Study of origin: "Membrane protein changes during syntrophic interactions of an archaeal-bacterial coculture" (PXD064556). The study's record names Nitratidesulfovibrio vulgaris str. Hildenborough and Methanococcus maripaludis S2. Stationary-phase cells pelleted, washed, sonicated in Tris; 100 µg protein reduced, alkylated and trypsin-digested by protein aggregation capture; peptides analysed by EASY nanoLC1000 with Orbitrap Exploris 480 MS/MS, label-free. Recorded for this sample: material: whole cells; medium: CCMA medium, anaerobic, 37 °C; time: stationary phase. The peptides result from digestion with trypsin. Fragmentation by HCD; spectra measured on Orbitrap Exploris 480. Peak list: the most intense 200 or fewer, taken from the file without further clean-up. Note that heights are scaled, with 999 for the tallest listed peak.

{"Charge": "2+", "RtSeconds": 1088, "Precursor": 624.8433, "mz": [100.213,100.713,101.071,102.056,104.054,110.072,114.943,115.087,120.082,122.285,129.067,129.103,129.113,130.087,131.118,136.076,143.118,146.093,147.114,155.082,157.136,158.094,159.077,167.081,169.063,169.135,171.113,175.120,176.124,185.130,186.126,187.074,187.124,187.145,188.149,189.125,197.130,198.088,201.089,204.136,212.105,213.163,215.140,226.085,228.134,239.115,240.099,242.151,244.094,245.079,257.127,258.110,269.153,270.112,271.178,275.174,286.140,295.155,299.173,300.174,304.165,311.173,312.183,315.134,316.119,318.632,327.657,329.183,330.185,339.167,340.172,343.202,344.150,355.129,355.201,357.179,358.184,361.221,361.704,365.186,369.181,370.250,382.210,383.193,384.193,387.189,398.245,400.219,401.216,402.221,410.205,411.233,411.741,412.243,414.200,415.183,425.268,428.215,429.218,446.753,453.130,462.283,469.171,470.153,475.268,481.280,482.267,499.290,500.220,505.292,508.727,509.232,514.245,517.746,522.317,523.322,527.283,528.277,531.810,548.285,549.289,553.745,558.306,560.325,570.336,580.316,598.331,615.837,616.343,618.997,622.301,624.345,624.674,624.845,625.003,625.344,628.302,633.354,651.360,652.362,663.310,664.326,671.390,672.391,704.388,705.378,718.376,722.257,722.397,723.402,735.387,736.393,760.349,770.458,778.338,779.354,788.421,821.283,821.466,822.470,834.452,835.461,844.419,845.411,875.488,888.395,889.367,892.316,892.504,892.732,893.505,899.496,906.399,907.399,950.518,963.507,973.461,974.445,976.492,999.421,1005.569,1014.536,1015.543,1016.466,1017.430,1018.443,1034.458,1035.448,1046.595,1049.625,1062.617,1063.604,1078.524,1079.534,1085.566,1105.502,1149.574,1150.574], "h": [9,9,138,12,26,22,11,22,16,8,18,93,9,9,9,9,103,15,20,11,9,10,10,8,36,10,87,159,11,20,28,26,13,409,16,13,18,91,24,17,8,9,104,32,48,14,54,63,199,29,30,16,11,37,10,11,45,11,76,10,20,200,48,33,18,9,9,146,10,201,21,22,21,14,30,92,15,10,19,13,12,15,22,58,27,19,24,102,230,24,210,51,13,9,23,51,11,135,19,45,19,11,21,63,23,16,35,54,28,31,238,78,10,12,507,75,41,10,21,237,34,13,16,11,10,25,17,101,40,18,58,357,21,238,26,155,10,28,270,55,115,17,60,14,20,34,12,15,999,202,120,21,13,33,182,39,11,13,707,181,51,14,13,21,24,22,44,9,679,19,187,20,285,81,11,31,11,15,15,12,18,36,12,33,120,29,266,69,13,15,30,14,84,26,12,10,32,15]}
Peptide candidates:
1. EGGLAVAEPLHR	99%
Chemical formula: C54H89N17O17
Mass error: +7.9 ppm
Matched intensity: 54%
Backbone bonds with an ion: 11 of 11
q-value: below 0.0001
Protein's organism: Nitratidesulfovibrio vulgaris
Measured neutral mass: 1247.672 Da
Peak identities:
  175.120 y1
  312.183 y2
  425.268 y3
  522.317 y4
  651.360 y5
  722.397 y6
  361.704 y6(2+)
  821.466 y7
  411.233 y7(2+)
  892.504 y8
  446.753 y8(2+)
  1062.617 y10
  531.810 y10(2+)
  560.325 y11(2+)
  187.074 b2
  244.094 b3
  357.179 b4
  428.215 b5
  527.283 b6
  598.331 b7
  158.094 y1-NH3
  295.155 y2-NH3
  505.292 y4-NH3
  633.354 y5-H2O
  704.388 y6-H2O
  705.378 y6-NH3
  875.488 y8-NH3
  169.063 b2-H2O
  226.085 b3-H2O
  339.167 b4-H2O
  410.205 b5-H2O
  580.316 b7-H2O
  102.056 a1
  159.077 a2
  329.183 a4
  400.219 a5
  499.290 a6
  615.837 prec-H2O(2+)
  624.845 prec(2+)
  143.118 int. GL-CO
  157.136 int. LA-CO
  171.113 int. GL
  185.130 int. LA
  201.089 int. AE
  228.134 int. GGL
  242.151 int. GLA
  299.173 int. GGLA
  110.072 Imm-H
  129.113 Imm-R
  176.124 y1+i
  300.174 int. GGLA+i
  330.185 a4+i
  340.172 b4-H2O+i
  358.184 b4+i
  429.218 b5+i
  523.322 y4+i
  616.343 prec-H2O(2+)+i
  625.344 prec(2+)+i
  652.362 y5+i
  723.402 y6+i
  822.470 y7+i
  893.505 y8+i
Likely also present: TLQQDDFPER, charge 2, m/z 624.80; its peaks: b2 215.140, y2 304.165, b3 343.202, y3 401.216, y4 548.285, y5 663.310, y6 778.338, y7 906.399, y8 1034.458